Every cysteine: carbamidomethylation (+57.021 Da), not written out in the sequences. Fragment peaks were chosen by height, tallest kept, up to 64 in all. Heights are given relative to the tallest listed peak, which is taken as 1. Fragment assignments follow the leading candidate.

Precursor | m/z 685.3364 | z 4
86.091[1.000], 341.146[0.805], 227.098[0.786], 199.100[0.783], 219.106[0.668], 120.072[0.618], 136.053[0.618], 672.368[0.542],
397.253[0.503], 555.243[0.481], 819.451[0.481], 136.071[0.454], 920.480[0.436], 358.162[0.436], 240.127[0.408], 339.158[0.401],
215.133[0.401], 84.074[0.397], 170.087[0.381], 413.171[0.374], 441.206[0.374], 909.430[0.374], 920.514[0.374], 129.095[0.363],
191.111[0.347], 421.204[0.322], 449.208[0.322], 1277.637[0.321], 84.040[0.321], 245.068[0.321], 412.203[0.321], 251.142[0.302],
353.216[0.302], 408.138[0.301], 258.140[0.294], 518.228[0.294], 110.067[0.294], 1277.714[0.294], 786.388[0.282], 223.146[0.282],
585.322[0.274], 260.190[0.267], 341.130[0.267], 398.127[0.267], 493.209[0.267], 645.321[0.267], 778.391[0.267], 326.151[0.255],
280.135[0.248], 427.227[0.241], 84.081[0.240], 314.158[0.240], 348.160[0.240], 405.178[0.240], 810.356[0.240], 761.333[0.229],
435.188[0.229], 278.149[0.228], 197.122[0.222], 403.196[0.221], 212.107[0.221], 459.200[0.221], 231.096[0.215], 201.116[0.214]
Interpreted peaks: {"y_3": 397.25, "y_6": 672.37, "y_7": 819.45, "y_8": 920.48, "y_11": 1277.64, "b_2": 258.14, "b_3": 421.20, "b_3-H2O": 403.20, "b_4-H2O": 518.23, "b_6-NH3": 761.33, "imm. K-NH3": 84.08}
ID: EKYDELMLPENVDELTFSSTHLK (probable)
Modified residues: none | Chemical formula: C121H188N28O42S | Monoisotopic mass: 2737.3157 Da | Mass error: +0.3 ppm | Matched intensity: 17% | Source protein: Quinol oxidase subunit 2 (qoxA, P34957) | Taxon: Bacillus subtilis | Measured neutral mass: 2737.316 Da

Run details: Derived from Bacillus subtilis. Recorded for this sample: extract: phosphopeptide enrichment. The digest was prepared with trypsin. Acquired on TripleTOF 5600.